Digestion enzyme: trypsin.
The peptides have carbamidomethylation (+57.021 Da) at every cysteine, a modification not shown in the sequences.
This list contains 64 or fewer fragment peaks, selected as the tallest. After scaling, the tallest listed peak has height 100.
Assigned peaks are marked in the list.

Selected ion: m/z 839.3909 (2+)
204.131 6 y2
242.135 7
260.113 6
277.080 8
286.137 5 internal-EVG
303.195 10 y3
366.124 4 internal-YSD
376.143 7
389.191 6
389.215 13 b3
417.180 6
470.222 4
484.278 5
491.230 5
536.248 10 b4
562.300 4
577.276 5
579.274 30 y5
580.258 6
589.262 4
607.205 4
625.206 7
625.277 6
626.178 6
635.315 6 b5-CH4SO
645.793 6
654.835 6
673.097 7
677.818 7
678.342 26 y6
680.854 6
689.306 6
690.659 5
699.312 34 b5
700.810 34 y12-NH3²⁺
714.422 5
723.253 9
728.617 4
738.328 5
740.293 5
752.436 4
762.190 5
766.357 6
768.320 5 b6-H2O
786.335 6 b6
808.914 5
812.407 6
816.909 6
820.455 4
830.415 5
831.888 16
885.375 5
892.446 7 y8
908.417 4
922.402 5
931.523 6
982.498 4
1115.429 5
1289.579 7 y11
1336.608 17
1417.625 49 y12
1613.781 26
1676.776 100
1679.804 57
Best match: FIQM[+15.9949]YSDVVM[+15.9949]EVGK
Confidence in the match: very strong
Formula: C74H116N16O24S2
Precursor error: -7.0 ppm
Share of listed intensity explained: 36%
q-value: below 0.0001
Precursor neutral mass: 1676.767 Da
Stretches of unproven order: F1-I2, D7-V8, M10-E11, G13-K14